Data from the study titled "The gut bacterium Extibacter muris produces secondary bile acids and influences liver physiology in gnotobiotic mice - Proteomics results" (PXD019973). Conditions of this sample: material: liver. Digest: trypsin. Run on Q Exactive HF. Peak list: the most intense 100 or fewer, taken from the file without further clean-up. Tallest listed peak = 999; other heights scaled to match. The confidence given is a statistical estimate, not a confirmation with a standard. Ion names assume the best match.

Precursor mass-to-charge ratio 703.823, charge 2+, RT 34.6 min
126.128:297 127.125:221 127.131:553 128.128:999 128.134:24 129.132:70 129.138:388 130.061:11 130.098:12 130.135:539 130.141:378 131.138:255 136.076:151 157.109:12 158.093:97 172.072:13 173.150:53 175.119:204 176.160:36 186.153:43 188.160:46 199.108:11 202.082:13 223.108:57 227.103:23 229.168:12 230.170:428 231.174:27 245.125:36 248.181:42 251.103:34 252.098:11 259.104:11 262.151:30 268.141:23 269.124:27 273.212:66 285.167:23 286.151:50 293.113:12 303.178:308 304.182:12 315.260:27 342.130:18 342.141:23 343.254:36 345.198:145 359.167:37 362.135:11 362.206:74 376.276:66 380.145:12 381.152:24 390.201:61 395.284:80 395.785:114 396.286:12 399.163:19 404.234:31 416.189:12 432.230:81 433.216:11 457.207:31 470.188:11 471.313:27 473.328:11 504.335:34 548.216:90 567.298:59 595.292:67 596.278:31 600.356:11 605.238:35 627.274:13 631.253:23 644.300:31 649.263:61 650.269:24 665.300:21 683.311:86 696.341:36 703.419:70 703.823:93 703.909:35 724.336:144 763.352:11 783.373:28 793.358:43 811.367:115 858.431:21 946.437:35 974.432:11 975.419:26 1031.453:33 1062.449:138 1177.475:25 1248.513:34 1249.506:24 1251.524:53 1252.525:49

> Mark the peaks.
175.119 y1
262.151 y2
433.216 y4
596.278 y5
683.311 y6
975.419 y8
1062.449 y9
345.198 b1
432.230 b2
595.292 b3
724.336 b4
811.367 b5
974.432 b6
1031.453 b7
157.109 y1-H2O
158.093 y1-NH3
245.125 y2-NH3
359.167 y3-NH3
416.189 y4-NH3
665.300 y6-H2O
793.358 b5-H2O
404.234 a2
567.298 a3
696.341 a4
783.373 a5
946.437 a6
703.823 precursor²⁺
259.104 GNS internal
362.135 SYE-H2O internal
380.145 SYE internal
136.076 Y immonium
230.170 cleaved tag
126.128 reporter
127.125 reporter
127.131 reporter
128.128 reporter
128.134 reporter
129.132 reporter
129.138 reporter
130.135 reporter
130.141 reporter
131.138 reporter
231.174 cleaved tag M+1

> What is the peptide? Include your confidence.
(+229.16)-DSYESYGNSR 0.99

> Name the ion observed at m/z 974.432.
The annotation at m/z 974.432 is b6, which stands for the first 6 residues (DSYESY), charge 1+.

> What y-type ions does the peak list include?
y1, y2, y4, y5, y6, y8 and y9.

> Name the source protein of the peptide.
RNA-binding motif protein, X chromosome (Rbmx, Q9WV02), residues 283 to 292; it is shared, with other genes numbering 2.

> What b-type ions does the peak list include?
b1, b2, b3, b4, b5, b6 and b7.